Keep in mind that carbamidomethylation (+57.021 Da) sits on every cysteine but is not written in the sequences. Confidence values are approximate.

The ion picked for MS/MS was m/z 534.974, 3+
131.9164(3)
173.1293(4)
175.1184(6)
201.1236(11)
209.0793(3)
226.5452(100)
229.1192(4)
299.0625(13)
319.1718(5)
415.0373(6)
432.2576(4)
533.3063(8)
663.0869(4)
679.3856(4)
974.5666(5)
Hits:
1. DLISSLASGLLTIGSR	90%
Formula: C69H123N19O24; Matched intensity: 26%; Cleavages seen: 6 of 15
Fragment ions:
131.9164(3) "n/a"
173.1293(4) "n/a"
175.1184(6) "y1"
201.1236(11) "a2"
209.0793(3) "n/a"
226.5452(100) "n/a"
229.1192(4) "b2"
299.0625(13) "n/a"
319.1718(5) "y3"
415.0373(6) "n/a"
432.2576(4) "y4"
533.3063(8) "y5"
663.0869(4) "n/a"
679.3856(4) "y14-NH3 2+"
974.5666(5) "y10"

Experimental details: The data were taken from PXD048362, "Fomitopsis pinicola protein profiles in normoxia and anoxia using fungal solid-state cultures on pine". Sample: Fomitopsis pinicola. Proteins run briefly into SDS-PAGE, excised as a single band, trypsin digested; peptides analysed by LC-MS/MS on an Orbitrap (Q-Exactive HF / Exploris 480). Protease used: trypsin. The measurements were made on Orbitrap Exploris 480.